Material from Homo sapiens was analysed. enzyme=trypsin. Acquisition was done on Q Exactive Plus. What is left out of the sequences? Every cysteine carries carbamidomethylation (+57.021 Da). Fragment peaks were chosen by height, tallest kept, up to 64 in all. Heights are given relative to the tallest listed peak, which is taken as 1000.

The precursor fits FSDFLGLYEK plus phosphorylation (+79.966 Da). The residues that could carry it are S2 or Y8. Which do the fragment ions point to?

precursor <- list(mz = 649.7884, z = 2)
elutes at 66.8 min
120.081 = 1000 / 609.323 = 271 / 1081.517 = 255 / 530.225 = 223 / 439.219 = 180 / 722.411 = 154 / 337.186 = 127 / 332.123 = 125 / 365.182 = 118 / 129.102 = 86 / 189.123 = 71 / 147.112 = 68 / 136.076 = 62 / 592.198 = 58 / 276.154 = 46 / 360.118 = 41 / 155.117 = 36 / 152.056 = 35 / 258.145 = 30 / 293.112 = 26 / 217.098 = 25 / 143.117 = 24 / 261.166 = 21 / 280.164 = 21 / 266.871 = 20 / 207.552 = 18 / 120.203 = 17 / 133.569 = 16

The modification is assigned to S2: FS[+79.9663]DFLGLYEK. Checked against y_3 at 439.219, y_5 at 609.323 and y_6 at 722.411: S2 fits, no fit for Y8.

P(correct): 99%
Ion assignments:
147.112,y_1
276.154,y_2
439.219,y_3
609.323,y_5
722.411,y_6
129.102,y_1-H2O
258.145,y_2-H2O
217.098,b_2-H3PO4
332.123,b_3-H3PO4
293.112,internal YE
120.081,immonium F
136.076,immonium Y